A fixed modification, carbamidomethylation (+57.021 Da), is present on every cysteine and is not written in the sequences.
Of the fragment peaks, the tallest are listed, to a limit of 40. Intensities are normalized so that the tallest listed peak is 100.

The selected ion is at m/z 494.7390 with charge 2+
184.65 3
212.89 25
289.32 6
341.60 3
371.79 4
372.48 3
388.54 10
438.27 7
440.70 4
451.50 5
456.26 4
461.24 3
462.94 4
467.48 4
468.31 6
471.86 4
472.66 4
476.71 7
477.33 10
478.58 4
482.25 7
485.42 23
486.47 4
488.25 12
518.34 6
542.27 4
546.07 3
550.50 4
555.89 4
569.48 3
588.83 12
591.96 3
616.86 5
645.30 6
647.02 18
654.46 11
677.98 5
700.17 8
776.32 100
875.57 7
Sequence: LVEENDGGR
Posterior probability: 99%
PTMs: none
Elemental formula: C39H65N13O17
Theoretical neutral mass: 987.4621 Da
Precursor error: +1.3 ppm
Share of listed intensity explained: 55%
Protein match: PepS aminopeptidase (C8U37_11095, A0A2T5IK37)
Residues: 308-316
Precursor neutral mass: 987.463 Da
Residues the ladder does not order: N5-D6, G7-R9
Assignments: y3 at 289.32; y5 at 518.34; y6 at 647.02; y7 at 776.32; y7++ at 388.54; y8++ at 438.27; b2 at 212.89; b6 at 700.17; precursor-H2O++ at 485.42

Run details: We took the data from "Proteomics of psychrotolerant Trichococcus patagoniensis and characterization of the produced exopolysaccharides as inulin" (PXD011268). The biological source of the sample is Trichococcus patagoniensis. Recorded for this sample: strain: DSM 18806T; material: cells; treatment: growth at 30 °C; extract: French press lysate, in-gel tryptic digest; fraction: gel slice b. Proteins were proteolysed with trypsin. Recorded with CID fragmentation (instrument: LTQ Orbitrap). MS2 resolution: low (0.5 m/z tolerance).